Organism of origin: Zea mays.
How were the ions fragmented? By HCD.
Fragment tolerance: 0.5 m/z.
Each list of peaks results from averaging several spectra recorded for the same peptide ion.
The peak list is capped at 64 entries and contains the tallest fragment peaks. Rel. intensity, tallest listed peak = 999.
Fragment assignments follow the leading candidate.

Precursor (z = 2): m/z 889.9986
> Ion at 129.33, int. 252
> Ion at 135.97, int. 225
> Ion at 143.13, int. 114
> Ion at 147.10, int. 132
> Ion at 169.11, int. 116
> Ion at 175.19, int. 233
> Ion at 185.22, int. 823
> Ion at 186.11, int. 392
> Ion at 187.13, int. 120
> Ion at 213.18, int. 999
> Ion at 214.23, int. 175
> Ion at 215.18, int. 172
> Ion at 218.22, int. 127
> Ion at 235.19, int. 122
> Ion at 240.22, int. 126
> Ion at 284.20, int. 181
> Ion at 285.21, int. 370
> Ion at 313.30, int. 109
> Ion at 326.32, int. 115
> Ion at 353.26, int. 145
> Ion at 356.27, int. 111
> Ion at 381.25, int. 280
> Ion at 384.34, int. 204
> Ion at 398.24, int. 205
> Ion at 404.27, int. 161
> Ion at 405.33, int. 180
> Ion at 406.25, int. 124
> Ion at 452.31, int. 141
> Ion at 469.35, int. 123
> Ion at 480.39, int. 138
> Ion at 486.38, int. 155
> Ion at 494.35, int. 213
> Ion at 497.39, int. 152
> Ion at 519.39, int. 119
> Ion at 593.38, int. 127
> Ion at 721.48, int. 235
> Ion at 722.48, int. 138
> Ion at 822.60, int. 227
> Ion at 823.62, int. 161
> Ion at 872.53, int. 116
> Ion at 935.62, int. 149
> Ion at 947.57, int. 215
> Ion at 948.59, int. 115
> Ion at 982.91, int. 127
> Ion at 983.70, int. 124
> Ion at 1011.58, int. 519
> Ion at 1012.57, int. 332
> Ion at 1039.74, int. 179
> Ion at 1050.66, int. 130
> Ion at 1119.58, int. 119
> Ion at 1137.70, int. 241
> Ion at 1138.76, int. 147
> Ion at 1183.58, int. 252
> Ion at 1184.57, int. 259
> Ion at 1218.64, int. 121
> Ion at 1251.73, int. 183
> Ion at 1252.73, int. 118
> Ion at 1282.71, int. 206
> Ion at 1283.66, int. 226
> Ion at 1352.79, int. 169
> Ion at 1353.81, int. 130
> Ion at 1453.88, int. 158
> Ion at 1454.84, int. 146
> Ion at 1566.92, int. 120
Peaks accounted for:
147.10 y1
218.22 y2
381.25 y3
494.35 y4
593.38 y5
721.48 y7
822.60 y8
935.62 y9
1050.66 y10
1137.70 y11
1251.73 y12
1352.79 y13
1453.88 y14
1566.92 y15
213.18 b2
326.32 b3
185.22 a2
722.48 y7 13C
1138.76 y11 13C
1252.73 y12 13C
1353.81 y13 13C
1454.84 y14 13C
Proposed sequence: VLLTTNSDLTGAVLYAK
ID confidence: 99%
Monoisotopic mass: 1777.9826 Da | Cleavages seen: 14 of 16 | Order taken from the database: V1-L2, G11-A12